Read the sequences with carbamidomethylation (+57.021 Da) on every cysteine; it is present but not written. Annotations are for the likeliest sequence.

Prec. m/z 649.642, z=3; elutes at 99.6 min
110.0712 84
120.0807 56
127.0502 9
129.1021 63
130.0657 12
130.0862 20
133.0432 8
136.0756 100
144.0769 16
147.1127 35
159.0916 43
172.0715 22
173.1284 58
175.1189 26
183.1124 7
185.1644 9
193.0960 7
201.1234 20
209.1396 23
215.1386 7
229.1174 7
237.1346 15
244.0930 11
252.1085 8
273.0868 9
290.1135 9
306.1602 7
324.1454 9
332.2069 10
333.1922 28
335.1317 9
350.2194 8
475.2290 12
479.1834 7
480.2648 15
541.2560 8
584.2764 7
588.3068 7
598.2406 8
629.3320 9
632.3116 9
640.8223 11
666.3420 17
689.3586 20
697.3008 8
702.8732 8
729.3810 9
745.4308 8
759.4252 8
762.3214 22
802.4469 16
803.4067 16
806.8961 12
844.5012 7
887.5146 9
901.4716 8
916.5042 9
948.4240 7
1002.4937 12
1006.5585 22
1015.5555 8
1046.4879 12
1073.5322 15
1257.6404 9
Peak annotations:
ion	m/z
Imm-H	110.0712
Imm-F	120.0807
y1-H2O	129.1021
y1-NH3	130.0862
Imm-Y	136.0756
a2	144.0769
y1	147.1127
Imm-W	159.0916
b2	172.0715
internal-NH	252.1085
internal-HW	324.1454
y2	333.1922
b3	335.1317
internal-VIH	350.2194
y3	480.2648
y4	666.3420
y10-NH3^2+	689.3586
y5	803.4067
y12^2+	806.8961
y7	1015.5555
Leading candidate: NGYSMNHQVIHWFWK (prob. 98%)
Modified residues: none
Chemical formula: C92H123N25O21S
Matched intensity: 53%
From protein: E3 ubiquitin-protein ligase NEDD4 (Nedd4, P46935)
Protein positions: 783-797
Species: Mus musculus
Observed mass: 1945.904 Da
Stretches of unproven order: N1-G2, S4-Q8, V9-I10

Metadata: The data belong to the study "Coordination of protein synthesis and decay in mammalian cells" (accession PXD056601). Taxonomy: Mus musculus. Digest: trypsin. Setup: Orbitrap Exploris 480, HCD.